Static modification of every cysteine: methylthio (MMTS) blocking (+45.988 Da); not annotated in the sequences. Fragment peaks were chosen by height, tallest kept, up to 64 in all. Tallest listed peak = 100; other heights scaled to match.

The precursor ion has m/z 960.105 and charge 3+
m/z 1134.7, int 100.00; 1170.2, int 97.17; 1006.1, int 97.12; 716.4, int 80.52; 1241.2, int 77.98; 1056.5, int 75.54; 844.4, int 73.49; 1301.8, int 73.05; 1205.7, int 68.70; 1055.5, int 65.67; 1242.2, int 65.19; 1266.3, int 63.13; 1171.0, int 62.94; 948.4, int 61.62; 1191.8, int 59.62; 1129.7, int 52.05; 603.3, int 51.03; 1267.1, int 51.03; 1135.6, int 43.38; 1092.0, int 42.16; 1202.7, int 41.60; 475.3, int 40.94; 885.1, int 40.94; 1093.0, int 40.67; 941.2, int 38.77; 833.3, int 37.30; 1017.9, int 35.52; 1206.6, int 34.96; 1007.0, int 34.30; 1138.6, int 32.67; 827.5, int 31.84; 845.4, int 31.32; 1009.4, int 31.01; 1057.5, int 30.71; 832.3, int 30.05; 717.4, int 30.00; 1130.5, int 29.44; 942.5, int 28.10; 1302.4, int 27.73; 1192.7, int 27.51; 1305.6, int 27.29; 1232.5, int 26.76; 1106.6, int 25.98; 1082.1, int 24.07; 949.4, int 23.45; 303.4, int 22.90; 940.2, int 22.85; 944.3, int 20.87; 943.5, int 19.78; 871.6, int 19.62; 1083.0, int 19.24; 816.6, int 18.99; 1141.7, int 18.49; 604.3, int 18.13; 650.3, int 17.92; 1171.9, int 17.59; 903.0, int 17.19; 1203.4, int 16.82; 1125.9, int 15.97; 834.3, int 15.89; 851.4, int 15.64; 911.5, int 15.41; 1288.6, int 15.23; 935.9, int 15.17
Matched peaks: 303.4 [y2+ +QR], 475.3 [y4+ +GD], 603.3 [y5+ +Q], 716.4 [y6+ +L], 844.4 [y7+ +Q], 1056.5 [y9+ +VL], 816.6 [y14++], 885.1 [y15++ +H], 1006.1 [y17++ +IE], 1055.5 [y18++ +V], 1134.7 [y20++ +GT], 1191.8 [y21++ +N], 1266.3 [y22++ +C], 1301.8 [y23++ +A], 1017.9 [b18++], 1082.1 [b19++ +Q], 1138.6 [b20++ +L], 1202.7 [b21++ +Q], 1288.6 [b23++ +GD], 650.3 [b6-H2O+], 851.4 [b8-NH3+], 903.0 [b16-H2O++], 604.3 [y5+ 13C], 717.4 [y6+ 13C], 845.4 [y7+ 13C], 1057.5 [y9+ 13C]
Peptide candidates:
  EFACNGTVIEHPEYGEVLQLQGDQR	0.99
Formula: C123H188N34O42S2; Intensity explained: 47%; Bonds covered: 14 of 24; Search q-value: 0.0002; Protein: Eukaryotic translation initiation factor eIF1 (BEMITA_LOCUS404, A0A9P0EVP3); Precursor neutral mass: 2877.293 Da

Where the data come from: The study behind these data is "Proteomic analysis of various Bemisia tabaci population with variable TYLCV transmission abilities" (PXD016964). The sample was prepared from Bemisia tabaci. Conditions of this sample: material: whole adult insects; medium: cotton seedlings. Digestion enzyme: trypsin. The experiment used LTQ Orbitrap Velos as its mass spectrometer. Low-resolution MS/MS; allow 0.5 m/z on fragment masses.